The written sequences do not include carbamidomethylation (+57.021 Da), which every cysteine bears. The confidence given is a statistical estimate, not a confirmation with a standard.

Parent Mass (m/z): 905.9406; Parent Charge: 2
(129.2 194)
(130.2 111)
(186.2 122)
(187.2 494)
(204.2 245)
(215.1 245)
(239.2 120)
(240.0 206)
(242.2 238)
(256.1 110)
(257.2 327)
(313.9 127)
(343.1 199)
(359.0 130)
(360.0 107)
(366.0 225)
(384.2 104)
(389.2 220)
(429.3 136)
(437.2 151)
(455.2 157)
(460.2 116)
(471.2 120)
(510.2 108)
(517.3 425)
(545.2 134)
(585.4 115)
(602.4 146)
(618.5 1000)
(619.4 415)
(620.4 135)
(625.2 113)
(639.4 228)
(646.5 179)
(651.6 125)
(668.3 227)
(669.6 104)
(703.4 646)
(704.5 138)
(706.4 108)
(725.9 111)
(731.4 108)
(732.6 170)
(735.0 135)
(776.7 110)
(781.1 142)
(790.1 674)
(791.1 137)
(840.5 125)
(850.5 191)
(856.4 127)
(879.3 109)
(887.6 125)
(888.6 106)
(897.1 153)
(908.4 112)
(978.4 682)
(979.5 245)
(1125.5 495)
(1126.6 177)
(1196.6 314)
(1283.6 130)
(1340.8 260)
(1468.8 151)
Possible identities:
1. TLQQGSAFAGFGEGAGQGK | 99%
Elemental formula: C78H119N23O27; Monoisotopic mass: 1809.8646 Da; Error: +1.1 ppm; Order not fixed by the main ion series: T1-L2, A9-G10, G12-E13, G16-Q17, G18-K19
What each peak is:
- 978.4: y11
- 790.1: y17-H2O++
- 703.4: y8
- 1125.5: y12
- 187.2: a2
- 517.3: y6
- 1196.6: y13
- 1340.8: y15
- 979.5: y11 isotope
- 215.1: b2
- 204.2: y2
- 668.3: b7-H2O
- 389.2: y4
- 343.1: b3
- 850.5: y9
- 1126.6: y12 isotope
- 897.1: p-H2O++
- 1468.8: y16
- 704.5: y8 isotope
- 735.0: y16++
- 1283.6: y14
- 471.2: b4
- 460.2: y5
- 510.2: b5-H2O

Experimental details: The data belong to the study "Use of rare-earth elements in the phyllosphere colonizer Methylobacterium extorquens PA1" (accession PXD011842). The sample comes from Methylorubrum extorquens PA1. Conditions of this sample: strain: PA1; material: bacterial cells. Protein cleavage by trypsin. Tandem mass spectra were obtained on Orbitrap Fusion by means of HCD fragmentation. Expect fragment mass errors of up to 0.5 m/z.